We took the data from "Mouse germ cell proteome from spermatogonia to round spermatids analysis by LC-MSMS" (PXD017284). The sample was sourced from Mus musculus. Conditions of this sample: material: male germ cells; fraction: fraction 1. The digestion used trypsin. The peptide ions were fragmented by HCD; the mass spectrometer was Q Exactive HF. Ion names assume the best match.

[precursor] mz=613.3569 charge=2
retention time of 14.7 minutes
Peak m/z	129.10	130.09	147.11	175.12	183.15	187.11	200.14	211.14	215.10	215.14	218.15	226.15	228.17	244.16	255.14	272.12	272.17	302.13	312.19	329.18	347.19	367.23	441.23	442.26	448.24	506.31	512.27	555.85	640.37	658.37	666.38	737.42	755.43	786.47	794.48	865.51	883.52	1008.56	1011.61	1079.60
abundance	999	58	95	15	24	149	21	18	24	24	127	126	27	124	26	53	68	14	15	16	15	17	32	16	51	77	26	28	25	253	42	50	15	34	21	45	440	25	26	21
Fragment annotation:
| m/z | ion |
|---|---|
| 147.11 | y1 |
| 218.15 | y2 |
| 347.19 | y3 |
| 448.24 | y4 |
| 658.37 | y6 |
| 786.47 | y7 |
| 883.52 | y8 |
| 442.26 | y8^2 |
| 1011.61 | y9 |
| 506.31 | y9^2 |
| 555.85 | y10^2 |
| 215.10 | b2 |
| 1008.56 | b9 |
| 1079.60 | b10 |
| 129.10 | y1-18 |
| 130.09 | y1-17 |
| 200.14 | y2-18 |
| 329.18 | y3-18 |
| 640.37 | y6-18 |
| 865.51 | y8-18 |
| 187.11 | a2 |
| 183.15 | int PI-28 |
| 211.14 | int PI |
| 215.14 | int IT |
| 226.15 | int KP |
| 228.17 | int VK |
| 302.13 | int TEA |
| 312.19 | int PIT |
| 441.23 | int PITE |
| 512.27 | int PITEA |
| 666.38 | int PKPITE |
Putative peptide: DVKPKPITEAK (high, 99%)
Formula: C55H96N14O17
Calculated mass: 1224.7078 Da
Mass error: -7.0 ppm
Share of listed intensity explained: 88%
Source protein: Microtubule-associated protein 4 (Map4, P27546)
Location: 743-753
Observed mass: 1224.699 Da
Residues the ladder does not order: P6-I7